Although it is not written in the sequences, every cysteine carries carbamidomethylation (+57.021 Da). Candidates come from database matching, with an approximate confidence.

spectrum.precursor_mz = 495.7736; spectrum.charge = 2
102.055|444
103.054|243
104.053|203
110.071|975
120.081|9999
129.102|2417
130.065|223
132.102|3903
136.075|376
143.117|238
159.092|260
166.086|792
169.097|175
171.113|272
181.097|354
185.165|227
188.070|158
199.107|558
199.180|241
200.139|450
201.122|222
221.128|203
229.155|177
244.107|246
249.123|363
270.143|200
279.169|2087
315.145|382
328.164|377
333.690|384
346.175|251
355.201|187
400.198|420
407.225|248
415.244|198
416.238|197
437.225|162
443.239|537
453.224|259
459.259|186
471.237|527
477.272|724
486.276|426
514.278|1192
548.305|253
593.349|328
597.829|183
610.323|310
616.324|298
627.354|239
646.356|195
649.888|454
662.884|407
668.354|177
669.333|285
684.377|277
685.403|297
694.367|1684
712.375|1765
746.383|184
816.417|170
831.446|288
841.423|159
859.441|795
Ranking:
#1 AKGWAPTFL 0.99
PTMs: none; Formula: C49H71N11O11; Share of listed intensity explained: 68%; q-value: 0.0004; From protein: Solute carrier family 25 member 3 (SLC25A3, Q00325); Location: 120-128; Organism: Homo sapiens; Measured neutral mass: 989.533 Da; Stretches of unproven order: A1-K2, G3-W4, P6-T7
Interpreted peaks: 132.102 y1 | 279.169 y2 | 477.272 y4 | 548.305 y5 | 200.139 b2 | 443.239 b4 | 514.278 b5 | 712.375 b7 | 859.441 b8 | 459.259 y4-H2O | 694.367 b7-H2O | 415.244 a4 | 684.377 a7 | 831.446 a8 | 169.097 int AP | 171.113 int PT-CO | 181.097 int PT-H2O | 199.107 int PT | 221.128 int TF-CO | 244.107 int GW | 249.123 int TF | 270.143 int APT | 315.145 int GWA | 328.164 int PTF-H2O | 346.175 int PTF | 120.081 F immonium | 159.092 W immonium

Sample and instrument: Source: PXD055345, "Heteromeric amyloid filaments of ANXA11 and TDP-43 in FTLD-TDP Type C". The specimen is from Homo sapiens. Recorded for this sample: material: prefrontal cortex, sarkosyl-insoluble filament extract; clinical group: FTLD-TDP type C; extract: sarkosyl-insoluble, chymotrypsin digest; fraction: 5. The sample was digested using chymotrypsin. Peptides were fragmented with HCD and the spectra were recorded on Q Exactive Plus.